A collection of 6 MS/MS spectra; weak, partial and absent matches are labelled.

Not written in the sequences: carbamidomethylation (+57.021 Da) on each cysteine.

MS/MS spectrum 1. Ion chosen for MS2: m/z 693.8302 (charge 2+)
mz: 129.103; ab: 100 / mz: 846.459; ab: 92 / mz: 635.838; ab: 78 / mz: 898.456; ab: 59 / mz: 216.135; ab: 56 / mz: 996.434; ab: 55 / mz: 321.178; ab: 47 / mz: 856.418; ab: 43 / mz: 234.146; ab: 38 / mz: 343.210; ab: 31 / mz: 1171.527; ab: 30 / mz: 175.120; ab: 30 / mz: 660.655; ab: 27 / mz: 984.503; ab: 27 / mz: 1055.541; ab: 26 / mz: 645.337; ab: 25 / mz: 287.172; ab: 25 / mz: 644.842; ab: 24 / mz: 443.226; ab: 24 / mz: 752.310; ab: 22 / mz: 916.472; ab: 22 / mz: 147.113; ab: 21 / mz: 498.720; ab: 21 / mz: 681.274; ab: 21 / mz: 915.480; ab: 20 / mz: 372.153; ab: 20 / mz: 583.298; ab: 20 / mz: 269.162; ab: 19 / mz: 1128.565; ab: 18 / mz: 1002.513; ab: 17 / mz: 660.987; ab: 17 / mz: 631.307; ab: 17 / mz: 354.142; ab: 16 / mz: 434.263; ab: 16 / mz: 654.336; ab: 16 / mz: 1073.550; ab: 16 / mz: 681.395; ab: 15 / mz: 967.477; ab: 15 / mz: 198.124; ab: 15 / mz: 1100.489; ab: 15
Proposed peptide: SKASS[Phospho]PSDIISSK
How sure: highly likely, 90%
Competing matches: SKAS[Phospho]SPSDIISSK - less likely, 5%
Backbone bonds with an ion: 7 of 12
Ions assigned, assuming the first: y1-H2O+ = 129.103 | y1+ = 147.113 | b2-H2O+ = 198.124 | b2+ = 216.135 | y2+ = 234.146 | b3-H2O+ = 269.162 | b3+ = 287.172 | y3+ = 321.178 | b7-H2O++ = 354.142 | y4+ = 434.263 | b5-H3PO4+ = 443.226 | y9-NH3++ = 498.720 | p-H3PO4++ = 644.842 | p-H3PO4++ isotope = 645.337 | y8+ = 846.459 | y9-H3PO4+ = 915.480 | y9-H3PO4+ isotope = 916.472 | y9-NH3+ = 996.434 | y10-H3PO4+ = 1002.513 | b11-H3PO4+ = 1055.541 | y11-H3PO4+ = 1073.550 | y10+ = 1100.489 | y11+ = 1171.527

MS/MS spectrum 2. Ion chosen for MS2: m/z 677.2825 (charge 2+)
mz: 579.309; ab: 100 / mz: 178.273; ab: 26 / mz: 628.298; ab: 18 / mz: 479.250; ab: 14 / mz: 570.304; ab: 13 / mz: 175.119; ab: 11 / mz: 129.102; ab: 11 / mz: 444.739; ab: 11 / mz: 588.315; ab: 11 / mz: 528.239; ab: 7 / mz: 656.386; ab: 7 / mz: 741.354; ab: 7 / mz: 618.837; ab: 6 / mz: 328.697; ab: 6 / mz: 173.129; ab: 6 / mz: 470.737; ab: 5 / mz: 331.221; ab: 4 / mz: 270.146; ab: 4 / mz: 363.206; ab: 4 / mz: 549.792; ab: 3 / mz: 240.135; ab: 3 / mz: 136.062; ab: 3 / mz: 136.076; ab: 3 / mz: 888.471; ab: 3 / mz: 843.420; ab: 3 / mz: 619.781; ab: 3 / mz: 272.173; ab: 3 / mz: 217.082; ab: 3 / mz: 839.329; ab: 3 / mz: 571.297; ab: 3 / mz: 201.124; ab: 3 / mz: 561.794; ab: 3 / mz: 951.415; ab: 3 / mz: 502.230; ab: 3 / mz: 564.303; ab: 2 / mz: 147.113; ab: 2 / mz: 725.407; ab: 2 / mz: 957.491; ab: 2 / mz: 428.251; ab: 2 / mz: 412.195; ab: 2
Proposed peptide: SLS[Phospho]YS[Phospho]PVERR
How sure: almost certain, 98%
Backbone bonds with an ion: 5 of 9
Ions assigned: immonium Y = 136.076 | a2+ = 173.129 | y1+ = 175.119 | b2+ = 201.124 | b3-H3PO4+ = 270.146 | y5++ = 328.697 | y2+ = 331.221 | y6-H3PO4++ = 363.206 | y6++ = 412.195 | y7-H3PO4++ = 444.739 | y8-H3PO4++ = 528.239 | p-H3PO4++ = 628.298 | y5+ = 656.386 | y6-H3PO4+ = 725.407 | y7-H3PO4+ = 888.471

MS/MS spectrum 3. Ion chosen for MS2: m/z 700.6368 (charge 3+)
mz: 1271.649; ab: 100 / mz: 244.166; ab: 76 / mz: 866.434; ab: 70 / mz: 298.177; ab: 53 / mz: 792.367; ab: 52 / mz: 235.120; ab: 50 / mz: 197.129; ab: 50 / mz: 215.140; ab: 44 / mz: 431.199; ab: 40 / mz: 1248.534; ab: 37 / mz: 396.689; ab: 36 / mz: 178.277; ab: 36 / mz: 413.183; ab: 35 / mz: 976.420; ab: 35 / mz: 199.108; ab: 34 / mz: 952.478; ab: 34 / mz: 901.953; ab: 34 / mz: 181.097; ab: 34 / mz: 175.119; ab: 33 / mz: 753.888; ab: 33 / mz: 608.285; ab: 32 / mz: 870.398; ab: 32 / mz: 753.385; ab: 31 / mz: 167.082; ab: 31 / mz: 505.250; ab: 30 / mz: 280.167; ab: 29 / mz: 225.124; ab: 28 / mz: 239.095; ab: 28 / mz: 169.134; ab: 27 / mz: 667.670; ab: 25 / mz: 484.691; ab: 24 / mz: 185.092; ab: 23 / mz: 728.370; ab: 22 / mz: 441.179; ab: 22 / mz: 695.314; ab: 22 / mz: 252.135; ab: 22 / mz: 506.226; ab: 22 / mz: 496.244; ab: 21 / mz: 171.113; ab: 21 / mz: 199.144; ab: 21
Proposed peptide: none found

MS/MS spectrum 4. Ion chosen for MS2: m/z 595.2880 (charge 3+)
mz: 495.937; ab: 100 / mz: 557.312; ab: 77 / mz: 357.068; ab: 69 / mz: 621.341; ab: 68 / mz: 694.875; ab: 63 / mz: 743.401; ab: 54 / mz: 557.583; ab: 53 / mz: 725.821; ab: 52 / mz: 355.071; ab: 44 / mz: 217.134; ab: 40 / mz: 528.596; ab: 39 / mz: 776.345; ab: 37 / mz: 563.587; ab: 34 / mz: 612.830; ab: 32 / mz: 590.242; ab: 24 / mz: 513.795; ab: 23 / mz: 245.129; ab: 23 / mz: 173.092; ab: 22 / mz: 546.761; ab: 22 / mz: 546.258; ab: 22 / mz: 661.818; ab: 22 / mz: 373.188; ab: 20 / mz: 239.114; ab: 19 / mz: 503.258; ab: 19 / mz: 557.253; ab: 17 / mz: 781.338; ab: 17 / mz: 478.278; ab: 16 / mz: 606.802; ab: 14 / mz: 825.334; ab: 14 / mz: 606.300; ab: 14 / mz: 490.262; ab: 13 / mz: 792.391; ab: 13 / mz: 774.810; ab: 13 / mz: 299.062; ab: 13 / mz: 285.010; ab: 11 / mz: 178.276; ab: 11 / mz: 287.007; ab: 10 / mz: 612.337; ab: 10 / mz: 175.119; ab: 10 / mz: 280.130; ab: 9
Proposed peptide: unknown

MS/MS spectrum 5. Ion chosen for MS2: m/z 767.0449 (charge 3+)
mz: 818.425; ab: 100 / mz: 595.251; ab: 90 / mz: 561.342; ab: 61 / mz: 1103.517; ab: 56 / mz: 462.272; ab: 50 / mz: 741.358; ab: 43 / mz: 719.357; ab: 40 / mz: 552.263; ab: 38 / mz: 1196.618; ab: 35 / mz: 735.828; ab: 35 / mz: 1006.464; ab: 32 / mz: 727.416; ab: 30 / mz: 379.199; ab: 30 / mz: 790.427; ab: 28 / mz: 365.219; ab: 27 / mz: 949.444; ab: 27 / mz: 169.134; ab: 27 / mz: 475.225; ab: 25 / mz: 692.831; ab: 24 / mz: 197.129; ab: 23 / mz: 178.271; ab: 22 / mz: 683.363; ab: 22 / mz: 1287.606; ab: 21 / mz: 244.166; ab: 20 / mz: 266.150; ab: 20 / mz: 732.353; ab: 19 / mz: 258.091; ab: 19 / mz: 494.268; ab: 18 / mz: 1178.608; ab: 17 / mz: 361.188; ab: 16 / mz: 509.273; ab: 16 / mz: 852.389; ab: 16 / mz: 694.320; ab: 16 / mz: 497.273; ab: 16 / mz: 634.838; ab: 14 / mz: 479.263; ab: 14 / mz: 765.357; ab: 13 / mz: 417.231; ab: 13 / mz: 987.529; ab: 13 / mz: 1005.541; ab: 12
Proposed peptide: VPPAPVPCPPPSPGPSAVPSS[Phospho]PK
How sure: highly likely, 85%
Competing matches: VPPAPVPCPPPSPGPSAVPS[Phospho]SPK - less likely, 15%
Backbone bonds with an ion: 15 of 22
Ions assigned, assuming the first: a2+ = 169.134 | b2+ = 197.129 | y2+ = 244.166 | int. PC = 258.091 | int. PPA = 266.150 | b4+ = 365.219 | int. PPPS = 379.199 | b5+ = 462.272 | y9++ = 475.225 | y5-H3PO4+ = 497.273 | int. PGPSAV = 509.273 | y11++ = 552.263 | b6+ = 561.342 | y5+ = 595.251 | y14++ = 692.831 | y6+ = 694.320 | y15-H2O++ = 732.353 | y15++ = 741.358 | y7+ = 765.357 | a8+ = 790.427 | b8+ = 818.425 | y8+ = 852.389 | y9+ = 949.444 | y11-H3PO4+ = 1005.541 | y10+ = 1006.464 | y11+ = 1103.517 | b12-H2O+ = 1178.608 | b12+ = 1196.618 | y13+ = 1287.606

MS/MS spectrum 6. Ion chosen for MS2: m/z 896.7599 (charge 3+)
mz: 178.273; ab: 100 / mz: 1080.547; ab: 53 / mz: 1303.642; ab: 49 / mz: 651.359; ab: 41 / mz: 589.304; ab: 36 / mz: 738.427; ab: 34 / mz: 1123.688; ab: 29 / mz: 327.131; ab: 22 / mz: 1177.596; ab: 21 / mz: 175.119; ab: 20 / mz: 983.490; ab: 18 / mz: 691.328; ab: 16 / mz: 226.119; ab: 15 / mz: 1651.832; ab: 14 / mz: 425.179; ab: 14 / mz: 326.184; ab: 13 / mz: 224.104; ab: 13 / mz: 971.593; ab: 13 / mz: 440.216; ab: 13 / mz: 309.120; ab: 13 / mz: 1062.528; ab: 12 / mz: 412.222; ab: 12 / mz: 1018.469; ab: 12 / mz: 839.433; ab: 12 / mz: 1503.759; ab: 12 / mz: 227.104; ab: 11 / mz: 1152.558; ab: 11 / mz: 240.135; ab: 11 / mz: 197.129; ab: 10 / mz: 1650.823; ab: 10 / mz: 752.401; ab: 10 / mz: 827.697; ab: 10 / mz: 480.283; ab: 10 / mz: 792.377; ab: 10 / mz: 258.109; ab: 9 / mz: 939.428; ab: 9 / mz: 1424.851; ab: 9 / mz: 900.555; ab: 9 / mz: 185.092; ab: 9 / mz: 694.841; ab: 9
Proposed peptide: unknown

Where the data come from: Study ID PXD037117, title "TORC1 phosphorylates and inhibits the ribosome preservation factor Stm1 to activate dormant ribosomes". The study covers Saccharomyces cerevisiae and Homo sapiens. MS used: Orbitrap Fusion Lumos.